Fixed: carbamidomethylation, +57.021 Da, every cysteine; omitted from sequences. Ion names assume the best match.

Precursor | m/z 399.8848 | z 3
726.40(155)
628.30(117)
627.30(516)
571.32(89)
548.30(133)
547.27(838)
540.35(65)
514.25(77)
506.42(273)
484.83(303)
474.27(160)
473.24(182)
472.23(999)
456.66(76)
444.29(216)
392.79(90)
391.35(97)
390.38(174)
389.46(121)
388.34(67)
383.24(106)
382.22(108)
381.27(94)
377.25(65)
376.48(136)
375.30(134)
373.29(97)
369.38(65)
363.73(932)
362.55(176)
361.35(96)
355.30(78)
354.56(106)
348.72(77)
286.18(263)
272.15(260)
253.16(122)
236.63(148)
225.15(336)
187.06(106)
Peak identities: {"272.15": "y2+", "472.23": "y4+", "236.63": "y4++", "571.32": "y5+", "456.66": "y8++", "506.42": "y9++", "187.06": "b2+", "514.25": "b5+", "627.30": "b6+", "726.40": "b7+", "363.73": "b7++", "381.27": "b4-H2O+", "390.38": "b8-H2O++", "286.18": "b3+ or y5++", "473.24": "y4+ isotope", "628.30": "b6+ isotope"}
Ranking:
1. GEVLDIVAEPR (99%)
Elemental formula: C52H88N14O18; Calculated mass: 1196.6401 Da; Error: -6.3 ppm; Explained intensity: 54%; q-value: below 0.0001

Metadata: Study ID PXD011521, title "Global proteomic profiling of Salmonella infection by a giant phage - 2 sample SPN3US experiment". Proteins were subjected to digestion with trypsin. Source instrument: LTQ Orbitrap Velos. Expect fragment mass errors of up to 0.5 m/z.